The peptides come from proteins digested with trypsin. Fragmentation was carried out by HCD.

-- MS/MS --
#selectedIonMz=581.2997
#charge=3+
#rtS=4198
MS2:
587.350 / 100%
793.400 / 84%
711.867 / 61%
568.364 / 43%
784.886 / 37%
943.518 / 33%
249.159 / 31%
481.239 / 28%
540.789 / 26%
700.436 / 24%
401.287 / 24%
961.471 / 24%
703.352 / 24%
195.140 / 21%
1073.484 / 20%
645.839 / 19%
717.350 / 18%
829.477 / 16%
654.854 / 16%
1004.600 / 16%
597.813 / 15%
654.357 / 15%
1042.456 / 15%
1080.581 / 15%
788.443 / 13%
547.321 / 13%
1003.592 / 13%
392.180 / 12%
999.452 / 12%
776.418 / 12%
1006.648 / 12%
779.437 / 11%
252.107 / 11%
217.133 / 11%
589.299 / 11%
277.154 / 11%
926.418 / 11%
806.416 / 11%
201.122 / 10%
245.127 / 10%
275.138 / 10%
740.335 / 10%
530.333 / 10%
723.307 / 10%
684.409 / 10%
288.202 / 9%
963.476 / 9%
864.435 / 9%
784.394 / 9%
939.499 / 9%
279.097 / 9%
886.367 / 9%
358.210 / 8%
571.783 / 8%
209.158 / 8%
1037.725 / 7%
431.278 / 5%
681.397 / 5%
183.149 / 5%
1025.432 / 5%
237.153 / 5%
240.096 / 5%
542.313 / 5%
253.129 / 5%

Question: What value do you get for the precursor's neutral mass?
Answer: That works out to 1740.877 Da: (m/z − 1.00728) × 3.

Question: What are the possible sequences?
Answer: {"[Carbamyl]-LYDLNHNEIGELIR": 0.99}

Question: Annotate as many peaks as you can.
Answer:
288.202  y2
401.287  y3
530.333  y4
587.350  y5
700.436  y6
829.477  y7
943.518  y8
1080.581  y9
540.789  y9^2
597.813  y10^2
654.357  y11^2
711.867  y12^2
793.400  y13^2
1042.456  b8
784.394  b13^2
589.299  y10-17^2
645.839  y11-17^2
703.352  y12-17^2
784.886  y13-17^2
1025.432  b8-17
252.107  int. NH
279.097  int. YD
392.180  int. YDL
654.854  y11^2+i

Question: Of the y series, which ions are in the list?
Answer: y2, y3, y4, y5, y6, y7, y8, y9, y10, y11, y12 and y13.

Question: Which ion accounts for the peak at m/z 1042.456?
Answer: The peak at m/z 1042.456 comes from b8, that is, the first 8 residues (LYDLNHNE), charge 1+.

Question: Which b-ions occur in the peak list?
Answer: b8 and b13.

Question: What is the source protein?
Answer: U5 small nuclear ribonucleoprotein 200 kDa helicase (SNRNP200, O75643), residues 1153 to 1166.